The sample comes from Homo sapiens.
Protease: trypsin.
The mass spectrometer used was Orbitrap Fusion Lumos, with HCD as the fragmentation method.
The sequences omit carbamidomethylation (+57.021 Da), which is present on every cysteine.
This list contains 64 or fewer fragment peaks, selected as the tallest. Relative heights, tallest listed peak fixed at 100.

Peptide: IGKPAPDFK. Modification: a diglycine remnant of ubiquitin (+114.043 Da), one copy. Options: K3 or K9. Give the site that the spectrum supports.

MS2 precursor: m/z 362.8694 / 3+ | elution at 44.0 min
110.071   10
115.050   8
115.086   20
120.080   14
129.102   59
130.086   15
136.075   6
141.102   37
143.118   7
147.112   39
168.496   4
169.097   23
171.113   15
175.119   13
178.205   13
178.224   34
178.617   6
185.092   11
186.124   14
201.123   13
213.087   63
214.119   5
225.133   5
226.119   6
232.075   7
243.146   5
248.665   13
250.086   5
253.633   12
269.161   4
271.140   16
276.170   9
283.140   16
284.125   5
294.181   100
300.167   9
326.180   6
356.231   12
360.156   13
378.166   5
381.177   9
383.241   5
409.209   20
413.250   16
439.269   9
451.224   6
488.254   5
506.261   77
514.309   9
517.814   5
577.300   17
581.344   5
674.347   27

Localized to K3: IGK(gg)PAPDFK. The ion evidence from y1 at 147.112, y2 at 294.181 and y4 at 506.261 matches a modified K3 and not a modification on K9.

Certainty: confident
Annotated peaks:
mz,ion
120.080,imm(F)
129.102,y1-H2O
130.086,y1-NH3
141.102,int(PA-CO)
143.118,a2
147.112,y1
169.097,int(PA)
171.113,b2
185.092,int(PD-CO)
213.087,int(PD)
253.633,y4++
276.170,y2-H2O
284.125,int(APD)
294.181,y2
300.167,int(GK(gg))
360.156,int(PDF)
381.177,int(PAPD)
409.209,y3
413.250,b3
488.254,y4-H2O
506.261,y4
577.300,y5
581.344,b5
674.347,y6